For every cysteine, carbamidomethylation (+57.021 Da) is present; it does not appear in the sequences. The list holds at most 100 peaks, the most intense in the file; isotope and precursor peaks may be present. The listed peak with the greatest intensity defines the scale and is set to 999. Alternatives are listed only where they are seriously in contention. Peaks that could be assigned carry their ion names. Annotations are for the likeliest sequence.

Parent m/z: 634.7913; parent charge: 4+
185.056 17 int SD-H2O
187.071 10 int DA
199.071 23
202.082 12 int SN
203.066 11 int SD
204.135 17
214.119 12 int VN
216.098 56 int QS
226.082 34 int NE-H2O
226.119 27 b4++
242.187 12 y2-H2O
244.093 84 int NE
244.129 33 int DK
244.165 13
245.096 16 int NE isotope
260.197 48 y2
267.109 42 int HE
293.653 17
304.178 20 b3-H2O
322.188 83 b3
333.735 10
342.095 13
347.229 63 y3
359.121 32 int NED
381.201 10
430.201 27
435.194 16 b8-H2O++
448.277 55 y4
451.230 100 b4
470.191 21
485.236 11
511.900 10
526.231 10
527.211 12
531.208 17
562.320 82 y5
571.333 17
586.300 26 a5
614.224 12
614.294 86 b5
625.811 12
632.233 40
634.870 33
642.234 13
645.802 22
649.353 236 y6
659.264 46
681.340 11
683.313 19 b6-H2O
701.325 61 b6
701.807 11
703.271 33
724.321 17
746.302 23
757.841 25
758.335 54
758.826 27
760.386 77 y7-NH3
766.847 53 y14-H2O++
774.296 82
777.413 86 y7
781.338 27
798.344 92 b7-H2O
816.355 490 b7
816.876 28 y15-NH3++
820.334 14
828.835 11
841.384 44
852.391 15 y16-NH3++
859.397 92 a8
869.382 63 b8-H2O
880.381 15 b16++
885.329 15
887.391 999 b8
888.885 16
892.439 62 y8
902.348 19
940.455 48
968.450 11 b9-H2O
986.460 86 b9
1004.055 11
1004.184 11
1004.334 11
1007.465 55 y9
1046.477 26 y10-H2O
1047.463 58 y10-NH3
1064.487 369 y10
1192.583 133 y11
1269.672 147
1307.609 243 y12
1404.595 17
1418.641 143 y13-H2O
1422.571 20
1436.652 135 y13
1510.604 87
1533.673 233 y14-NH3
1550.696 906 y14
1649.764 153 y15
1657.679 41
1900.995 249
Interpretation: ALHEYSDAVNEDKGDDQSNTSLK, secure
Mods: none
Molecular formula: C104H162N30O44
Matched intensity: 80%
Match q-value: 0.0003
Source protein: SRP-independent targeting protein 1 (SND1, Q04007)
Order taken from the database: A1-H3, L22-K23

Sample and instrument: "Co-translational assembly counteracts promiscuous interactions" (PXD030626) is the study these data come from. The sample analysed here came from Saccharomyces cerevisiae. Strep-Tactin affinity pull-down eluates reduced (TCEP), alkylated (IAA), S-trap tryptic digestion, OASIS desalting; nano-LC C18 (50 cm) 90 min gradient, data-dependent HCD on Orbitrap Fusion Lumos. Sample conditions: material: affinity pull-down eluate. enzyme=trypsin. Acquisition instrument: Orbitrap Fusion Lumos. Charge deconvolution was applied to those fragments whose charge was readable.